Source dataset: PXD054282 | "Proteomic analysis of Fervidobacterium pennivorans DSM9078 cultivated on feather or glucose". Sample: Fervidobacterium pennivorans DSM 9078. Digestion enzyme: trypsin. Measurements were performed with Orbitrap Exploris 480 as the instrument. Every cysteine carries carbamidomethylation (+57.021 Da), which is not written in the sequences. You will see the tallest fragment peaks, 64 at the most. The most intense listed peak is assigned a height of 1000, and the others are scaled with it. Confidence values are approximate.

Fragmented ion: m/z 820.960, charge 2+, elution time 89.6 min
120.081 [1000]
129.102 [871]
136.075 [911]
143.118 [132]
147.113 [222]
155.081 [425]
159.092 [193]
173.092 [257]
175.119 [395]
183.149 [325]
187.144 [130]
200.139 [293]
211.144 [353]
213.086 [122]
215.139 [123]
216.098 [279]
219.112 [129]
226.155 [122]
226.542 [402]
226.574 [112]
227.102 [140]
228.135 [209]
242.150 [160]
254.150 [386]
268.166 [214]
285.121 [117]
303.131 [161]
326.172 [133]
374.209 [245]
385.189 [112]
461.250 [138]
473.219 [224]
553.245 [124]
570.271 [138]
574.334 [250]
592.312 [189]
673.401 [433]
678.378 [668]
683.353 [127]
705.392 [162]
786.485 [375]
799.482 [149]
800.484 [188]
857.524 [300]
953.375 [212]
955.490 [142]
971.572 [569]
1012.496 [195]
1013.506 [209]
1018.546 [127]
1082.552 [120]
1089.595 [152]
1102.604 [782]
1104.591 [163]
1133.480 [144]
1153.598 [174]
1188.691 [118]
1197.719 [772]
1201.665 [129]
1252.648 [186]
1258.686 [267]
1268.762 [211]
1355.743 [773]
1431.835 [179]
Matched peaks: 175.12 is y1; 461.25 is y4; 574.33 is y5; 673.40 is y6; 786.49 is y7; 857.52 is y8; 971.57 is y9; 1102.60 is y10; 1201.67 is y11; 1258.69 is y12; 1355.74 is y13; 678.38 is y13^2+; 173.09 is b2; 155.08 is b2-18; 268.17 is b3-18; 254.15 is int PGV; 385.19 is int PGVM; 570.27 is int PGVMNA
Leading candidate: ATLPGVMNAIVLTANR [near certain, 99%]
Molecular formula: C71H125N21O21S
Calculated monoisotopic mass: 1639.9080 Da
Intensity explained: 37%
Cleavages seen: 12 of 15
From protein: Phosphate ABC transporter membrane protein 1, PhoT family (Ferpe_1795, H9UEA5)
Taxon: Fervidobacterium pennivorans
Residues whose order the peaks leave open: A1-T2, T13-N15